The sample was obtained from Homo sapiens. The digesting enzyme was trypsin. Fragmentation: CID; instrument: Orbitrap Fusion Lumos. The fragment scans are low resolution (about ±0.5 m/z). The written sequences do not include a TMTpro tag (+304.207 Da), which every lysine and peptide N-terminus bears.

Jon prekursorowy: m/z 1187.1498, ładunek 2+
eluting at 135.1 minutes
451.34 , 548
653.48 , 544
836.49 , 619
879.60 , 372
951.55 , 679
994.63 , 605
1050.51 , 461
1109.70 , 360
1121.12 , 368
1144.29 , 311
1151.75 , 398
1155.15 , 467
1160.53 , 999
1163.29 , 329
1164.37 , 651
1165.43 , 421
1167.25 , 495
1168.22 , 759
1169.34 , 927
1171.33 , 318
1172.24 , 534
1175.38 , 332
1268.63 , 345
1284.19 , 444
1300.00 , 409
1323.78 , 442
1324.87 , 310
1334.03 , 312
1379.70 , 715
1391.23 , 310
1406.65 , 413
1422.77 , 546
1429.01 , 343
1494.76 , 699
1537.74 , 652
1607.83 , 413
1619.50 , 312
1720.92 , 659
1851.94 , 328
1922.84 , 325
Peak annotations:
451.34 y1 +K
653.48 y3 +MA
879.60 y5 +LI
994.63 y6 +D
1109.70 y7 +D
1323.78 y9 +TL
1422.77 y10 +V
1537.74 y11 +D
836.49 b5
951.55 b6 +D
1050.51 b7 +V
1151.75 b8 +T
1379.70 b10 +LD
1494.76 b11 +D
1607.83 b12 +L
1720.92 b13 +I
1851.94 b14 +M
1324.87 y9 isotope
Best hit: MTLADDVTLDDLIMAK, 99%
Mods: only the fixed ones
Chemical formula: C91[13C]14H179N19[15N]4O33S2
Theoretical neutral mass: 2372.2828 Da
Precursor error: +0.9 ppm
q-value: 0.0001
Protein: 26S proteasome regulatory subunit 4 (PSMC1, P62191)
Neutral mass: 2372.285 Da